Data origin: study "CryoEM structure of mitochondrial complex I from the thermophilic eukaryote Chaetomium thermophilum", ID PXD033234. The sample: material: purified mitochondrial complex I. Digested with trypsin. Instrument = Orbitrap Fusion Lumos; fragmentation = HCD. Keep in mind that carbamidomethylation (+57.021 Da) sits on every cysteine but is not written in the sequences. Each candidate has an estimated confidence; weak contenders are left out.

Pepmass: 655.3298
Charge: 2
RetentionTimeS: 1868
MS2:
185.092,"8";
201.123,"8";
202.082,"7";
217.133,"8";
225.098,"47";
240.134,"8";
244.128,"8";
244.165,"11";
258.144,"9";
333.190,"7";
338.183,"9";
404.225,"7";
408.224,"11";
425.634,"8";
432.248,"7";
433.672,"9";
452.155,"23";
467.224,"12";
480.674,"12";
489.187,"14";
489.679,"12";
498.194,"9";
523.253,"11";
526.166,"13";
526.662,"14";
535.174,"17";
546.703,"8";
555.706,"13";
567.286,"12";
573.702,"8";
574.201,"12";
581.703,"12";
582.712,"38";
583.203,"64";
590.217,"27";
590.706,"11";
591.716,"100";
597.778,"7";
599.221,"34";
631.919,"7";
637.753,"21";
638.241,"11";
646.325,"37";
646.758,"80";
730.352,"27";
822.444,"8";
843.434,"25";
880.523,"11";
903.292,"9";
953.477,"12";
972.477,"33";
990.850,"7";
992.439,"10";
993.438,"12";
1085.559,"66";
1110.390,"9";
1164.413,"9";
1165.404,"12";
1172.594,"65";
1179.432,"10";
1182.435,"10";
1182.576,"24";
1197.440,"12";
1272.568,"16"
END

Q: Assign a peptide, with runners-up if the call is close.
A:
#1 HSLEIYYATGR (very strong)

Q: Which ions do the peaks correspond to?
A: 333.190 y3 +TGR; 404.225 y4 +A; 567.286 y5 +Y; 730.352 y6 +Y; 843.434 y7 +I; 972.477 y8 +E; 1085.559 y9 +L; 1172.594 y10 +S; 225.098 b2 +HS; 338.183 b3 +L; 467.224 b4 +E; 646.325 precursor-H2O++

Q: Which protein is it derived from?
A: tRNA dimethylallyltransferase (CTHT_0069580, G0SHC9, Chaetomium thermophilum), residues 169 to 179.

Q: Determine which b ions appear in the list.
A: b2, b3 and b4.